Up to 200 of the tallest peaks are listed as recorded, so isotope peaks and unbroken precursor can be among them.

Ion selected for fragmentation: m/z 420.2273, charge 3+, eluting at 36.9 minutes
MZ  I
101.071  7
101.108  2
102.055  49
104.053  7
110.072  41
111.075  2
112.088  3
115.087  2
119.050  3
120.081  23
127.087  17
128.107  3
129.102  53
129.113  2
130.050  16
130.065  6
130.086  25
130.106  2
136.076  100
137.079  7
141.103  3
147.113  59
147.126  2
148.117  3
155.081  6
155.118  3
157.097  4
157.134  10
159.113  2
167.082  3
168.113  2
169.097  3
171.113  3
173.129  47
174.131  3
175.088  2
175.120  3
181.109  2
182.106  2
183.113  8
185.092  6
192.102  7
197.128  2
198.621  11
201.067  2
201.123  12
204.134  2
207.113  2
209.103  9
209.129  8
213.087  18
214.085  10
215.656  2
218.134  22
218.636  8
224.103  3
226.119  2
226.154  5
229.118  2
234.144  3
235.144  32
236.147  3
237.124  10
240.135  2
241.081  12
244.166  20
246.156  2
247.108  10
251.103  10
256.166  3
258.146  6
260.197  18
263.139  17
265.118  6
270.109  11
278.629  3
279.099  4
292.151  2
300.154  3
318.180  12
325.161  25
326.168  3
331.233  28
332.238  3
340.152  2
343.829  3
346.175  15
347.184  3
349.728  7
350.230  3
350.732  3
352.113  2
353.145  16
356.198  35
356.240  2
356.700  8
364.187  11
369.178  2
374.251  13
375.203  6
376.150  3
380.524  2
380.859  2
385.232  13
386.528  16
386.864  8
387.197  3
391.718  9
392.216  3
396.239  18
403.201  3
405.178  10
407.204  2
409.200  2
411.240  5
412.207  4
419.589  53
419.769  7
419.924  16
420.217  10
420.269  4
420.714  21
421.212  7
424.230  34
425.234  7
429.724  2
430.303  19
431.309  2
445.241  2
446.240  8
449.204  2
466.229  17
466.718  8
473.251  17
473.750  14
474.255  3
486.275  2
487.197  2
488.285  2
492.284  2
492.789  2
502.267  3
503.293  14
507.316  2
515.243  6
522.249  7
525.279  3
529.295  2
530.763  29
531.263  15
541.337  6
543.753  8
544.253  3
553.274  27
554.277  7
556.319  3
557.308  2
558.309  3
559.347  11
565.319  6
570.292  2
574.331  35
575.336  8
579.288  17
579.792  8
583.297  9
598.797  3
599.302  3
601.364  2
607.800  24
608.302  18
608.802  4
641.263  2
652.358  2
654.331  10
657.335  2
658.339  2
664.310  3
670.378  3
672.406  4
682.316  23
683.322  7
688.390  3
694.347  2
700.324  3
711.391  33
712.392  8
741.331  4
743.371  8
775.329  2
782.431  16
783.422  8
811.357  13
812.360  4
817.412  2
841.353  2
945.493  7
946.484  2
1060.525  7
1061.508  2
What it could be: {"EGRVEEEVALK": "almost certain"}
Modified residues: none | Mass error: +2.8 ppm | Intensity explained: 24% | Backbone bonds with an ion: 7 of 10 | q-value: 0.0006 | Protein match: Serine/threonine-protein phosphatase 2B catalytic subunit gamma isoform (Ppp3cc, P48455) | Precursor neutral mass: 1257.660 Da | Order not fixed by the main ion series: G2-E5
Matched peaks: 147.113: y1 | 129.102: y1-H2O | 102.055: a1 | 424.230: b4-H2O | 331.233: y3 | 553.274: b5-H2O | 325.161: b3-H2O | 130.086: y1-NH3 | 682.316: b6-H2O | 430.303: y4 | 260.197: y2 | 811.357: b7-H2O | 559.347: y5 | 683.322: b6-H2O isotope | 554.277: b5-H2O isotope | 425.234: b4-H2O isotope | 541.337: y5-H2O | 565.319: y10^2 | 812.360: b7-H2O isotope | 688.390: y6 | 332.238: y3 isotope | 148.117: y1 isotope | 670.378: y6-H2O | 112.088: immonium R-NH3 | 700.324: b6 | 300.154: internal-EVA | 129.113: immonium R | 431.309: y4 isotope | 215.656: y4^2 | 101.108: immonium K
Probable co-eluting peptide: VYTVGPDYAHAEARK/4 at m/z 419.96, with 263.139: b2 | 364.187: b3 | 374.251: y3 | 503.293: y4 | 574.331: y5 | 711.391: y6 | 782.431: y7 | 945.493: y8 | 1060.525: y9

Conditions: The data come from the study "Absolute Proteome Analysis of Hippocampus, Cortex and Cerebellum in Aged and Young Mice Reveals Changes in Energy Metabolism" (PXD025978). The sample was sourced from Mus musculus. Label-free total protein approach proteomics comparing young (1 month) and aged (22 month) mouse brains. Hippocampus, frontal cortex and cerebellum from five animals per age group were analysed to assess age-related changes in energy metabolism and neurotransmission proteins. Proteolysis: trypsin. These are HCD spectra acquired on Q Exactive HF.